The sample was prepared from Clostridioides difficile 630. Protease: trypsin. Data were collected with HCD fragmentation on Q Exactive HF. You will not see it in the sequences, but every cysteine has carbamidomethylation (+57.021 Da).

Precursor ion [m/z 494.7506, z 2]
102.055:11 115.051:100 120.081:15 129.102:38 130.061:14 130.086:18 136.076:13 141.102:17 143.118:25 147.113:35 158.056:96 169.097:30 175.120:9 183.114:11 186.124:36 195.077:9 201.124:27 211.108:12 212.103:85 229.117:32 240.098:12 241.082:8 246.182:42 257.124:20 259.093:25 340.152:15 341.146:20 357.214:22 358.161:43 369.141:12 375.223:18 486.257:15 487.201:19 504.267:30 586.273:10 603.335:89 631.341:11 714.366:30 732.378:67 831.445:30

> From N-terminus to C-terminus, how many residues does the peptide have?
Number of residues: 8.

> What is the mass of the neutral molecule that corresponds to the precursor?
Evaluating 2 × (m/z − 1.00728) gives 987.487 Da.

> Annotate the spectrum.
158.056,b1
603.335,y5
732.378,y6
358.161,int EVE
246.182,y2
129.102,y1-H2O
147.113,y1
229.117,int VE
714.366,y6-H2O
831.445,y7
504.267,y4
201.124,int VE-CO
259.093,int EE
357.214,y3-H2O
257.124,b2
487.201,int EVEE
375.223,y3
130.086,y1-NH3
340.152,int EVE-H2O
486.257,y4-H2O
130.061,a1
240.098,b2-NH3
211.108,int VE-H2O
369.141,b3-NH3
102.055,imm(E)
241.082,int EE-H2O

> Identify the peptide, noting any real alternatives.
[+43.0058]-NVEVEEVK (85%)

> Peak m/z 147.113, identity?
The annotation at m/z 147.113 is y1, which stands for the last residue (K), charge 1+.

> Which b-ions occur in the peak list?
b1 and b2.